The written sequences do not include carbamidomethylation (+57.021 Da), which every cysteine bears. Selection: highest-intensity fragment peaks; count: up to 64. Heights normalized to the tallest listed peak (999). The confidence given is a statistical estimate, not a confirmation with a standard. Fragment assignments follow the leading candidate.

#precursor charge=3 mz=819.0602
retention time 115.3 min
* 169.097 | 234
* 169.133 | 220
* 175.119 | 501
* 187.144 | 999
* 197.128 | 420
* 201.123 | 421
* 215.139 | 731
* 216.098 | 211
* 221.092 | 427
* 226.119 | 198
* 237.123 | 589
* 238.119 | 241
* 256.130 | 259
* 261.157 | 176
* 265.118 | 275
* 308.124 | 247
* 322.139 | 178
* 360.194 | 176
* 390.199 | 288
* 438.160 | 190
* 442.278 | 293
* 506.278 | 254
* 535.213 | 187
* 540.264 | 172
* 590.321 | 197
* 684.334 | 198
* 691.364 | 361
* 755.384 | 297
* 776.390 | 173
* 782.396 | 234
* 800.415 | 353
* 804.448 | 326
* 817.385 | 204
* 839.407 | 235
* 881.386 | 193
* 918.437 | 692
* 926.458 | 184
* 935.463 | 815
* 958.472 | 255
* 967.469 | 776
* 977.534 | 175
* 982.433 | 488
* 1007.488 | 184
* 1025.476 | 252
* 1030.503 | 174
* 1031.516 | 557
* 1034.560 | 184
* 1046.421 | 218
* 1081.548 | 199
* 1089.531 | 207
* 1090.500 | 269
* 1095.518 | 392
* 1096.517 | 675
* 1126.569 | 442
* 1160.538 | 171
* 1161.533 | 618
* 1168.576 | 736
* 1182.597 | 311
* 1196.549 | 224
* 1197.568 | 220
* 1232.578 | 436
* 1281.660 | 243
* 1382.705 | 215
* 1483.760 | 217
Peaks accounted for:
| m/z | ion |
|---|---|
| 175.12 | y1 |
| 506.28 | y4 |
| 881.39 | y7 |
| 982.43 | y8 |
| 1095.52 | y9 |
| 1232.58 | y10 |
| 967.47 | y17^2+ |
| 215.14 | b2 |
| 442.28 | y4-64 |
| 817.39 | y7-64 |
| 918.44 | y8-64 |
| 1031.52 | y9-64 |
| 1168.58 | y10-64 |
| 1281.66 | y11-64 |
| 1382.71 | y12-64 |
| 1483.76 | y13-64 |
| 935.46 | y17-64^2+ |
| 197.13 | b2-18 |
| 360.19 | b3-18 |
| 187.14 | a2 |
| 238.12 | internal-PGT-18 |
| 256.13 | internal-PGT |
| 308.12 | internal-YGS |
| 322.14 | internal-TYG |
Call: LTYGSPGTMTTLHLTMEDLAM[+15.9949]R
Probability: 0.80
Runners-up: LTYGSPGTMTTLHLTM[+15.9949]EDLAMR 0.10
The peaks do not settle the modification site.
Protein's organism: Cupriavidus metallidurans

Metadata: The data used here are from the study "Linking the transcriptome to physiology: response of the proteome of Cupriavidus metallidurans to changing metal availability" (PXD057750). In terms of species, the sample is from Cupriavidus metallidurans CH34. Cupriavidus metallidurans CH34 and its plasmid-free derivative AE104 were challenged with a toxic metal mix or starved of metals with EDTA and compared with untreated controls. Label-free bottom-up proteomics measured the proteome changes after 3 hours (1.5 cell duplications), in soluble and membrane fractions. Sample details: medium: Tris-buffered mineral salt medium with sodium gluconate. Protease used: trypsin. Fragment spectra were generated by HCD and measured on Orbitrap Exploris 480.